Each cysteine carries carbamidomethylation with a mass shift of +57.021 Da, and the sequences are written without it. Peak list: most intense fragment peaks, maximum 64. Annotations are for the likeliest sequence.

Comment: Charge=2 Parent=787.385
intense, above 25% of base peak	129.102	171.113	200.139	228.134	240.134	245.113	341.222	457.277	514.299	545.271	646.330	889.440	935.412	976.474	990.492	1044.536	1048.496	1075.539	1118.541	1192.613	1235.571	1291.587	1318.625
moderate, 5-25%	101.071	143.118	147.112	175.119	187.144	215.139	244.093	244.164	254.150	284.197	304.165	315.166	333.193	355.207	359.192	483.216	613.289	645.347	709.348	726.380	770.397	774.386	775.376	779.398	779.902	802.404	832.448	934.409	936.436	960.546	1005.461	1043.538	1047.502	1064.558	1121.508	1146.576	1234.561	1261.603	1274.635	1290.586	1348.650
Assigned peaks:
- 514.299: y4+
- 171.113: b2+
- 341.222: b4+
- 143.118: a2+
- 934.409: y7+
- 175.119: y1+
- 284.197: b3+
- 304.165: y2+
- 1290.586: y11+
- 645.347: y5+
- 1047.502: y8+
- 774.386: y6+
Putative peptide: GLIGGELCEMPLER - strong
Formula: C66H112N18O22S2
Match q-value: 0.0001
From protein: ATP synthase subunit alpha (atpA, A0A6N2U709)
Residues: 121-134
Observed mass: 1572.755 Da
Order taken from the database: G1-L2, G5-E6, P11-L12

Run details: Proteins were cut into peptides with trypsin. Spectra from Orbitrap Exploris 480, fragmentation method HCD.